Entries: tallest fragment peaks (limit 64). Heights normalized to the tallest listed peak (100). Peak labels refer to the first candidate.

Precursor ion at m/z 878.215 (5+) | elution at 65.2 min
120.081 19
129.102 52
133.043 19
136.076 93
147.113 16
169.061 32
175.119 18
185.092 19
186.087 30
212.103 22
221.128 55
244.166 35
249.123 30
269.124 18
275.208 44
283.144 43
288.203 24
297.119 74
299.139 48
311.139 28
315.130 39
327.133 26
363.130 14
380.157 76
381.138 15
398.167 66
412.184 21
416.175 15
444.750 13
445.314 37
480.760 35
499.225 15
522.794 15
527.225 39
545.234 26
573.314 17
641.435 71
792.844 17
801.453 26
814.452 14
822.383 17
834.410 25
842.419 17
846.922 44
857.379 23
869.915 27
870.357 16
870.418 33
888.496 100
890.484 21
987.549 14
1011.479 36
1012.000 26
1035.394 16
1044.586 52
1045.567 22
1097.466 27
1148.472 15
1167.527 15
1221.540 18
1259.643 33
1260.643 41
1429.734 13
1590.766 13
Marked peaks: 888.496 y8, 136.076 Imm-Y, 297.119 b3-H2O, 641.435 y6, 398.167 b4-H2O, 221.128 TF-CO internal, 129.102 y1-H2O, 1044.586 y10, 299.139 YY-CO internal, 275.208 y2, 283.144 FY-CO internal, 315.130 b3, 445.314 y4, 1011.479 y20++, 169.061 b2-H2O, 249.123 TF internal, 186.087 GQ internal, 311.139 FY internal, 327.133 YY internal, 545.234 b5-H2O, 801.453 y7, 212.103 NP internal, 412.184 TFY internal, 133.043 Imm-C(cam), 120.081 Imm-F, 573.314 y11++, 147.113 y1, 416.175 b4, 522.794 y10++, 987.549 y9, 444.750 y8++
Likeliest peptide: EGQTFYYAEDYHQQYLSKNPN[Deamidated]GYC[Carbamidomethyl]GLGGTGVSC[Carbamidomethyl]PVGIKK, 50%; EGQTFYYAEDYHQQYLSKNPNGYC[Carbamidomethyl]GLGGTGVSC[Carbamidomethyl]PVGIKK via the M+1 peak, 40%
Precursor neutral mass: 4386.039 Da

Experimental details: In terms of species, the sample is from Homo sapiens. Recorded for this sample: clinical group: histologically normal; time: fetal; material: liver; extract: basic reversed-phase peptide fractionation; method: basic reversed-phase fractionation, LTQ Orbitrap Elite; fraction: 16. Cleaved with trypsin. Fragment ions were generated by HCD.